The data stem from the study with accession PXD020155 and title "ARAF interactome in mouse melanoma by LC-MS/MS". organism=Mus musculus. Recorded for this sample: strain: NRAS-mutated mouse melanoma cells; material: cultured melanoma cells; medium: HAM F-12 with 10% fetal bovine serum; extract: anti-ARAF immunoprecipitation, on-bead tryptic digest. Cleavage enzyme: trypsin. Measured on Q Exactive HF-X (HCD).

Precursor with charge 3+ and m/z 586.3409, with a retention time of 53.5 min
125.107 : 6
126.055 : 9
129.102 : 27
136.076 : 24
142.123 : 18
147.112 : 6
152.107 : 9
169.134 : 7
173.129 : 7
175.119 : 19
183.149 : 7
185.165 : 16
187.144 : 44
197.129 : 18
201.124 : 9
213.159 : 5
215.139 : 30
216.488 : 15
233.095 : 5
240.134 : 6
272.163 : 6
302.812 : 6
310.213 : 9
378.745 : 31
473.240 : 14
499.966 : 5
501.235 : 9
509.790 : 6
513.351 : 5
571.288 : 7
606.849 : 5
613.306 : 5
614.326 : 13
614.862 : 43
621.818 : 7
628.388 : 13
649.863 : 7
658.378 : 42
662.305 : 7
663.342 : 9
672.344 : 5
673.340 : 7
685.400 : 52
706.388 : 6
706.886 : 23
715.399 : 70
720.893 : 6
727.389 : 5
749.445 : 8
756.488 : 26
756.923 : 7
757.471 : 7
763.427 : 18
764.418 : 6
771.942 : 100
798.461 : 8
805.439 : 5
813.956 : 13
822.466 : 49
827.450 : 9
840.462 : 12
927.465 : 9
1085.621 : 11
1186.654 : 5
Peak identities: 175.12 [y1], 628.39 [y5], 756.49 [y6], 378.75 [y6^2+], 509.79 [y8^2+], 614.86 [y10^2+], 658.38 [y11^2+], 715.40 [y12^2+], 771.94 [y13^2+], 822.47 [y14^2+], 215.14 [b2], 649.86 [y11-17^2+], 706.39 [y12-18^2+], 706.89 [y12-17^2+], 763.43 [y13-17^2+], 813.96 [y14-17^2+], 197.13 [b2-18], 310.21 [b3-18], 187.14 [a2], 173.13 [internal-LS-28], 201.12 [internal-LS], 473.24 [internal-PIFD]
Interpretation: LTLNSPIFDKPLSRR [high, 99%]
Modifications: none
Molecular formula: C79H133N23O22
Precursor mass error: +0.7 ppm
Explained intensity: 59%
Bond coverage: 9 of 14
From protein: Cyclin-dependent kinase 16 (Cdk16, Q04735)
Organism: Mus musculus